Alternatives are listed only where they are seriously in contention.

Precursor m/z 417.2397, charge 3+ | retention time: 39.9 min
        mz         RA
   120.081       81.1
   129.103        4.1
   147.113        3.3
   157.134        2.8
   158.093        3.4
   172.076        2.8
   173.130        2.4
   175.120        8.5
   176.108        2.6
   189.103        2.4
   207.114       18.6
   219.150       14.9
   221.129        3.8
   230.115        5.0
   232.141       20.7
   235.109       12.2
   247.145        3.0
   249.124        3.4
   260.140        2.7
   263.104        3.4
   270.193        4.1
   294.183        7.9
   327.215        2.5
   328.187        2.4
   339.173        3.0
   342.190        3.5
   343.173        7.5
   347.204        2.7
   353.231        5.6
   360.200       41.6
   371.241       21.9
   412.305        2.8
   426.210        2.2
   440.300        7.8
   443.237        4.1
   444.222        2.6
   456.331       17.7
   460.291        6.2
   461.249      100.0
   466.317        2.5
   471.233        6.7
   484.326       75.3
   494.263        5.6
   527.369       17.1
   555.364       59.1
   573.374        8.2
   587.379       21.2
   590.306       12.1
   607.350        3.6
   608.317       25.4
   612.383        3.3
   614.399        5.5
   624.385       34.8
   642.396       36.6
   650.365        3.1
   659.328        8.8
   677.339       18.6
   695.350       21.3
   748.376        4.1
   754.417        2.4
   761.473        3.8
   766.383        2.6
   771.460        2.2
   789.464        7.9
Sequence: RLTLASFTQGR (99%)
Monoisotopic mass: 1248.6939 Da
Mass error: +2.7 ppm
Protein: FK506-binding protein-like (FKBPL, Q9UIM3)
Location: 186-196
Marked peaks:
175.120 y1
232.141 y2
360.200 y3
461.249 y4
608.317 y5
695.350 y6
766.383 y7
270.193 b2
371.241 b3
484.326 b4
555.364 b5
642.396 b6
789.464 b7
158.093 y1-NH3
342.190 y3-H2O
343.173 y3-NH3
443.237 y4-H2O
444.222 y4-NH3
590.306 y5-H2O
677.339 y6-H2O
339.173 y6-H2O^2+
748.376 y7-H2O
353.231 b3-H2O
466.317 b4-H2O
624.385 b6-H2O
771.460 b7-H2O
456.331 a4
527.369 a5
614.399 a6
761.473 a7
207.114 internal SF-CO
221.129 internal FT-CO
230.115 internal TQ
235.109 internal SF
249.124 internal FT
120.081 imm F

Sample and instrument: The sample was prepared from Homo sapiens. For these spectra the fragmentation method was HCD.